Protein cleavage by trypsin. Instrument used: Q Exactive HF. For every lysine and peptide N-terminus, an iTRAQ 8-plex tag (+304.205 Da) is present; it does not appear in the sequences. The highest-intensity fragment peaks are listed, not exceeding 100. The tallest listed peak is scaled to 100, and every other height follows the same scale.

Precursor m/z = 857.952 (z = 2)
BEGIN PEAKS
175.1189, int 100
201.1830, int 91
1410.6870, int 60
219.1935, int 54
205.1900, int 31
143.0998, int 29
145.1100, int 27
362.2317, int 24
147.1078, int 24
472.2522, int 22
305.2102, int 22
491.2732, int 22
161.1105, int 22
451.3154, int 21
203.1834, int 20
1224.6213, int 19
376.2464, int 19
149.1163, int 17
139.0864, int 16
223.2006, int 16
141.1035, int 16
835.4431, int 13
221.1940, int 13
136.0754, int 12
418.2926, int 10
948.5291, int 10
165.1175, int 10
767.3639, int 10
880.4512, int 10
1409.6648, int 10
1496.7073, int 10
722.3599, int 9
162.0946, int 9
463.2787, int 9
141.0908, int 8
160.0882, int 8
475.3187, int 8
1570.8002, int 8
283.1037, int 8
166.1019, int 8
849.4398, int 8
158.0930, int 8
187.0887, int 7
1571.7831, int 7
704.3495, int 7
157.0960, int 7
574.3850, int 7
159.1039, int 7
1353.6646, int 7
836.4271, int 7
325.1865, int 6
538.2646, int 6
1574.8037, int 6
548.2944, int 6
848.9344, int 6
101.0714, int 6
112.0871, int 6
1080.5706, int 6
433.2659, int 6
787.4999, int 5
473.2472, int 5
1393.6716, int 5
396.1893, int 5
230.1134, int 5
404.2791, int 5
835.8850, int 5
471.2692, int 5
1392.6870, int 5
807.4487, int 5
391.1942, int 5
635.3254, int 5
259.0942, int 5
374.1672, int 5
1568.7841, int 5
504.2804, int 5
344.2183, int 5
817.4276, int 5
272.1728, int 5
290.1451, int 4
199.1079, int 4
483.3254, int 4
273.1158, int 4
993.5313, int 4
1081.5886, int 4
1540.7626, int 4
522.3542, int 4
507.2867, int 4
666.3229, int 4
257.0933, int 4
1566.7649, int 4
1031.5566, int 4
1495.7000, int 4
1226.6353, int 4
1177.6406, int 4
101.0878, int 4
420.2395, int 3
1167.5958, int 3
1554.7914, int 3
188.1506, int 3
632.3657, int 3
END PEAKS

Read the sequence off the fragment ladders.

The precursor is at m/z 857.952, its charge is 2+, and its neutral mass is 1713.889 Da.

y ions: C-terminus first, starting mass water plus a proton (19.018):
y1 175.1189: +156.1011 = R
y2 290.1451: +115.0262 = D
y3 391.1942: +101.0491 = T
y4 538.2646: +147.0704 = F
y5 666.3229: +128.0583 = Q
y6 767.3639: +101.0410 = T
y7 880.4512: +113.0873 = L/I
y8 993.5313: +113.0801 = L/I
y9 1080.5706: +87.0393 = S
y10 1167.5958: +87.0252 = S
y11 1224.6213: +57.0255 = G
y12 1353.6646: +129.0433 = E
Final y -> MH+: 361.23 = G with the terminal +304.21

For the b series, read from the N-terminus and start from a proton (1.007):
b1 362.2317: +361.2244 = G with the terminal +304.21
b2 491.2732: +129.0415 = E
b3 548.2944: +57.0212 = G
b4 635.3254: +87.0310 = S
b5 722.3599: +87.0345 = S
b6 835.4431: +113.0832 = L/I
b7 948.5291: +113.0860 = L/I
b9 1177.6406: +229.1115 = a gap that may be Q + T (this step gives no order)

Peptide: GEGSSILTQFTDR | calculated mass: 1713.884 Da. The masses do not tell L from I, so that choice is not read from the ladders.

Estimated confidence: 0.99
Peak labels:
| m/z | ion |
|---|---|
| 101.0714 | imm. Q |
| 112.0871 | imm. R-NH3 |
| 158.0930 | y1-NH3 |
| 175.1189 | y1 |
| 273.1158 | y2-NH3 |
| 290.1451 | y2 |
| 305.2102 | whole tag |
| 362.2317 | b1 |
| 374.1672 | y3-NH3 |
| 391.1942 | y3 |
| 463.2787 | a2 |
| 491.2732 | b2 |
| 538.2646 | y4 |
| 548.2944 | b3 |
| 635.3254 | b4 |
| 666.3229 | y5 |
| 704.3495 | b5-H2O |
| 722.3599 | b5 |
| 767.3639 | y6 |
| 807.4487 | a6 |
| 817.4276 | b6-H2O |
| 835.4431 | b6 |
| 848.9344 | prec-H2O 2+ |
| 849.4398 | prec-NH3 2+ |
| 880.4512 | y7 |
| 948.5291 | b7 |
| 993.5313 | y8 |
| 1031.5566 | b8-H2O |
| 1080.5706 | y9 |
| 1167.5958 | y10 |
| 1177.6406 | b9 |
| 1224.6213 | y11 |
| 1353.6646 | y12 |
| 1540.7626 | b12 |